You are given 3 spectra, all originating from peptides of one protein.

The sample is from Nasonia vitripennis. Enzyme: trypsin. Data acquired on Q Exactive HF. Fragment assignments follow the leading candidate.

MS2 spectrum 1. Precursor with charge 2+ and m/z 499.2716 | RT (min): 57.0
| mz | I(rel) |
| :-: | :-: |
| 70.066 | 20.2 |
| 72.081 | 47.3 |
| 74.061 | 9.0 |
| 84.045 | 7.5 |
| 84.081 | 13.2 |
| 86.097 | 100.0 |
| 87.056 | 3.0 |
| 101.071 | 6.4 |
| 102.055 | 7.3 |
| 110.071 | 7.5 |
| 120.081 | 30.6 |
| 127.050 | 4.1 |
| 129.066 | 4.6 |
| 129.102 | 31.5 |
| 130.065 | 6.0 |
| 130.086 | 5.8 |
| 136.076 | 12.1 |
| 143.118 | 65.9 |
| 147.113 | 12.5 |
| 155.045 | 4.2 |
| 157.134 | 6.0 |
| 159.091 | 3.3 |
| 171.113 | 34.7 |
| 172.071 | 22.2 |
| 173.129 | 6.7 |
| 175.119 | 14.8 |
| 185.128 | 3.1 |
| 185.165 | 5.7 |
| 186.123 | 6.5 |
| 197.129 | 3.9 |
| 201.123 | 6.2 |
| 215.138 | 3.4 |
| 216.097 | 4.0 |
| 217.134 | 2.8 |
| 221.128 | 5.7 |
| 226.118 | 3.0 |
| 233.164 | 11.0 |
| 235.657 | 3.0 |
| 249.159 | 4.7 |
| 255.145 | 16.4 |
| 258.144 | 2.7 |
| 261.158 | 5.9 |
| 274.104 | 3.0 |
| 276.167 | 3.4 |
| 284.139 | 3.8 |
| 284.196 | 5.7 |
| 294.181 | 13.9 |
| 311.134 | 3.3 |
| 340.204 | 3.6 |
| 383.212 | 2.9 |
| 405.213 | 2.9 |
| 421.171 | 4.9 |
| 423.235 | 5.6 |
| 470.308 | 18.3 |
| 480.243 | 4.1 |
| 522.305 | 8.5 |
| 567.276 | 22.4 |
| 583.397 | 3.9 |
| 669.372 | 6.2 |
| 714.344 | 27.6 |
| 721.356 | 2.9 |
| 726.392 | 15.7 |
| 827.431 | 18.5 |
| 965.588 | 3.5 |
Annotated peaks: 147.113 is y1 +K; 294.181 is y2 +F; 480.243 is y4 +GE; 567.276 is y5 +S; 284.139 is y5++; 714.344 is y6 +F; 827.431 is y7 +I; 171.113 is b2 +AV; 284.196 is b3 +I; 129.102 is y1-H2O; 130.086 is y1-NH3; 405.213 is y3-H2O; 143.118 is a2; 233.164 is int(IF-CO); 261.158 is int(IF); 274.104 is int(SGE); 421.171 is int(FSGE); 72.081 is imm V; 84.045 is imm E-H2O; 84.081 is imm K-NH3; 86.097 is imm L/I; 102.055 is imm E; 120.081 is imm F
Rank 1: AVIFSGEFK
Match probability: 99%

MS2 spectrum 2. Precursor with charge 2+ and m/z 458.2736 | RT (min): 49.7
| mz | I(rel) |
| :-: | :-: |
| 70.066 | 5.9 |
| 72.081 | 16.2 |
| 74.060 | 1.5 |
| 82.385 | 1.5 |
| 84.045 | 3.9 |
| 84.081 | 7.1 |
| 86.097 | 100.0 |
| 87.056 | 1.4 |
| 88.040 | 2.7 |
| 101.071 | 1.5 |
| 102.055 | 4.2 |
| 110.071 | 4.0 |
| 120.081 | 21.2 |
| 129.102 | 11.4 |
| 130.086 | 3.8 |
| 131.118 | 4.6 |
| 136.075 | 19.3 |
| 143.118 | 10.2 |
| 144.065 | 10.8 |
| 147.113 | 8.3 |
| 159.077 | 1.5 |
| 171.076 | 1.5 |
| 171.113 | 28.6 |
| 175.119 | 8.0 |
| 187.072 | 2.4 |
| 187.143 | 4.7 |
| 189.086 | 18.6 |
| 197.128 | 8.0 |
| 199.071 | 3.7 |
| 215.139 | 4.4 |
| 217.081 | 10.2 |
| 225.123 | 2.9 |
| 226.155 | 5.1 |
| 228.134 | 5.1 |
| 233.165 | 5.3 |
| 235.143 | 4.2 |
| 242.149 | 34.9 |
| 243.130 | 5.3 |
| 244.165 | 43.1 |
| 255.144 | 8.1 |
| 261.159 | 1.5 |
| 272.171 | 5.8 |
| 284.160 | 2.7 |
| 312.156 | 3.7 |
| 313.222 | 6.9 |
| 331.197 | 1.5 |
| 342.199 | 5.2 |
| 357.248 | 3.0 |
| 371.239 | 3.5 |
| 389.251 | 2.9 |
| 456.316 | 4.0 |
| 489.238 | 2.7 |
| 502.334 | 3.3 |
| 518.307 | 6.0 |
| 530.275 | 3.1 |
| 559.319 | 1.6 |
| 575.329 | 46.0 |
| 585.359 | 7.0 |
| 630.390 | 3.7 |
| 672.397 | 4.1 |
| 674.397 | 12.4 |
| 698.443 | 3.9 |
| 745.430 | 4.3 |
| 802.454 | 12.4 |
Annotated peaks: 175.119 is y1 +R; 272.171 is y2 +P; 371.239 is y3 +V; 518.307 is y4 +F; 575.329 is y5 +G; 674.397 is y6 +V; 745.430 is y7 +A; 802.454 is y8 +G; 171.113 is b2 +IG; 242.149 is b3 +A; 255.144 is y2-NH3; 143.118 is a2; 197.128 is int(VP); 228.134 is int(GAV); 70.066 is imm P; 72.081 is imm V; 86.097 is imm L/I; 120.081 is imm F
Rank 1: IGAVGFVPR
Match probability: 99%

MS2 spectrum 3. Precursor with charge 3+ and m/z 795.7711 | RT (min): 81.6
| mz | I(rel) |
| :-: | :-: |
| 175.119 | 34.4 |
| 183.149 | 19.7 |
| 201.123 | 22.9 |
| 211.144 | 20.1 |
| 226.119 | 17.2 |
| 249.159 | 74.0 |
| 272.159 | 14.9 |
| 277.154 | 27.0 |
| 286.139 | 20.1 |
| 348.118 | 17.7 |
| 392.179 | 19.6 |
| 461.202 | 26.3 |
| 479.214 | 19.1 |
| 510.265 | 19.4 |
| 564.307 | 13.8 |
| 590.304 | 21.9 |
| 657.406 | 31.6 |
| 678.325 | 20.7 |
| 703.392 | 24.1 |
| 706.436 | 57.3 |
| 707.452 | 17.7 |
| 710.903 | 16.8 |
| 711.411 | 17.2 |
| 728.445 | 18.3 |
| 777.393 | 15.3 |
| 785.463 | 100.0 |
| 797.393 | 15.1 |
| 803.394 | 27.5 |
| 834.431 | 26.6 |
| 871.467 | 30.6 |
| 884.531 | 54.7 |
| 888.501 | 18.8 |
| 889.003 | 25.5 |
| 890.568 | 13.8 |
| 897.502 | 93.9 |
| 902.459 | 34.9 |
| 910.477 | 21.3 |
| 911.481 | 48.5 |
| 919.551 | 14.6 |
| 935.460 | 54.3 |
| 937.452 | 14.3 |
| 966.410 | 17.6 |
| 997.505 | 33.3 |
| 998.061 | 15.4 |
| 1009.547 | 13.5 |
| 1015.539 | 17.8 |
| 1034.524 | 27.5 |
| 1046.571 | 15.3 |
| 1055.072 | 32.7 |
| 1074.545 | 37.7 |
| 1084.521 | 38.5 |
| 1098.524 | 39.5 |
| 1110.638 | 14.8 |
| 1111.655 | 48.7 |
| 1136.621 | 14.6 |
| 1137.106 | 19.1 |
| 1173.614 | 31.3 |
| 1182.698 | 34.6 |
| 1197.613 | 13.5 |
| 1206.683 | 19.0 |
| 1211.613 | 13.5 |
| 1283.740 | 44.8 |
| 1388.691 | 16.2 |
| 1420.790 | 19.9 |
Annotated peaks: 175.119 is y1 +R; 657.406 is y6; 728.445 is y7 +A; 785.463 is y8 +G; 884.531 is y9 +V; 1111.655 is y12 +GGI; 1182.698 is y13 +A; 1283.740 is y14 +T; 1420.790 is y15 +H; 710.903 is y15++; 897.502 is y18++ +PLY; 1055.072 is y21++ +DSL; 1136.621 is y22++ +Y; 277.154 is b2 +IY; 392.179 is b3 +D; 479.214 is b4 +S; 1388.691 is b13; 711.411 is y7-NH3; 888.501 is y18-H2O++; 889.003 is y18-NH3++; 1046.571 is y21-NH3++; 461.202 is b4-H2O; 249.159 is a2; 183.149 is int(LP-CO); 201.123 is int(SL); 211.144 is int(LP)
Rank 1: IYDSLPLYHTAGGIVGAGQALLR
Match probability: 99%

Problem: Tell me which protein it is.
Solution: Very long-chain fatty acid transport protein (100119540, A0A7M7H2M5).

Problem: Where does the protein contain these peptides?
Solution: AVIFSGEFK (162-170), IYDSLPLYHTAGGIVGAGQALLR (269-291), IGAVGFVPR (387-395).

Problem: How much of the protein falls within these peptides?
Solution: That is 41 of 629 residues, so 7%.